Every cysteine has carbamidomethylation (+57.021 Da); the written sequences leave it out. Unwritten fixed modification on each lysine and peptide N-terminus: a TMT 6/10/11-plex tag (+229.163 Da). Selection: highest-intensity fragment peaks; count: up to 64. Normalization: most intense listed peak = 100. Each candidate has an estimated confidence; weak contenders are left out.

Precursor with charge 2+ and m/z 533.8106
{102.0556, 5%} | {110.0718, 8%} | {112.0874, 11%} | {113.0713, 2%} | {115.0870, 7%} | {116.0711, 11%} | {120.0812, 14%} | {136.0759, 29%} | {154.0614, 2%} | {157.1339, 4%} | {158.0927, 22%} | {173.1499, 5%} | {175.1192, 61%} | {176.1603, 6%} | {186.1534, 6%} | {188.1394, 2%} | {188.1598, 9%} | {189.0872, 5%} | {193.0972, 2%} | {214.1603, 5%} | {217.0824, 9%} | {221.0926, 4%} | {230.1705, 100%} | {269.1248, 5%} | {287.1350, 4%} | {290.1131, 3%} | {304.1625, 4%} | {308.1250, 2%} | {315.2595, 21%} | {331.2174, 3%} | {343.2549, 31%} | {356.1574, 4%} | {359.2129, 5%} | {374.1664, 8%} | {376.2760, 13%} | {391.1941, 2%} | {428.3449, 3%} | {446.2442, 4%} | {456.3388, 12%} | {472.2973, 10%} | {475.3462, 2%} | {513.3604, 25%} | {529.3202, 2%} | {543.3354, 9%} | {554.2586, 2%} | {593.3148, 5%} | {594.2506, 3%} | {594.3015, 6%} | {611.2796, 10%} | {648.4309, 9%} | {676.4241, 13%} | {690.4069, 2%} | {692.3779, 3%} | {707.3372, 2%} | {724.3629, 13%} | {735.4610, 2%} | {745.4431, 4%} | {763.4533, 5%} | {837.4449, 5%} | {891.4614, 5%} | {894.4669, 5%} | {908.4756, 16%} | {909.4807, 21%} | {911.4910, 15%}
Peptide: LIGYSER (confidence 99%)
Formula: C45[13C]4H80N11[15N]O14 | Mass error: +4.2 ppm | Intensity explained: 66% | Bonds covered: 6 of 6 | Measured neutral mass: 1065.607 Da | Order not fixed by the main ion series: none
Annotation:
{102.0556, 5%} = imm. E | {110.0718, 8%} = ? | {112.0874, 11%} = imm. R-NH3 | {113.0713, 2%} = ? | {115.0870, 7%} = ? | {116.0711, 11%} = ? | {120.0812, 14%} = ? | {136.0759, 29%} = imm. Y | {154.0614, 2%} = ? | {157.1339, 4%} = ? | {158.0927, 22%} = y1-NH3 | {173.1499, 5%} = ? | {175.1192, 61%} = y1 | {176.1603, 6%} = ? | {186.1534, 6%} = ? | {188.1394, 2%} = ? | {188.1598, 9%} = ? | {189.0872, 5%} = internal-SE-CO | {193.0972, 2%} = internal-GY-CO | {214.1603, 5%} = ? | {217.0824, 9%} = internal-SE | {221.0926, 4%} = internal-GY | {230.1705, 100%} = intact tag | {269.1248, 5%} = ? | {287.1350, 4%} = y2-NH3 | {290.1131, 3%} = internal-GYS-H2O | {304.1625, 4%} = y2 | {308.1250, 2%} = internal-GYS | {315.2595, 21%} = a1 | {331.2174, 3%} = ? | {343.2549, 31%} = b1 | {356.1574, 4%} = ? | {359.2129, 5%} = ? | {374.1664, 8%} = y3-NH3 | {376.2760, 13%} = ? | {391.1941, 2%} = y3 | {428.3449, 3%} = a2 | {446.2442, 4%} = ? | {456.3388, 12%} = b2 | {472.2973, 10%} = ? | {475.3462, 2%} = ? | {513.3604, 25%} = b3 | {529.3202, 2%} = ? | {543.3354, 9%} = ? | {554.2586, 2%} = y4 | {593.3148, 5%} = ? | {594.2506, 3%} = y5-NH3 | {594.3015, 6%} = ? | {611.2796, 10%} = y5 | {648.4309, 9%} = a4 | {676.4241, 13%} = b4 | {690.4069, 2%} = ? | {692.3779, 3%} = ? | {707.3372, 2%} = y6-NH3 | {724.3629, 13%} = y6 | {735.4610, 2%} = a5 | {745.4431, 4%} = b5-H2O | {763.4533, 5%} = b5 | {837.4449, 5%} = ? | {891.4614, 5%} = ? | {894.4669, 5%} = ? | {908.4756, 16%} = ? | {909.4807, 21%} = ? | {911.4910, 15%} = ?

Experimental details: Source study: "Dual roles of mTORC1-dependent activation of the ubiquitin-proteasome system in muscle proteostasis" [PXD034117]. Organism of origin: Mus musculus. Sample conditions: material: skeletal muscle. Cleaved with trypsin. Instrument | Q Exactive HF.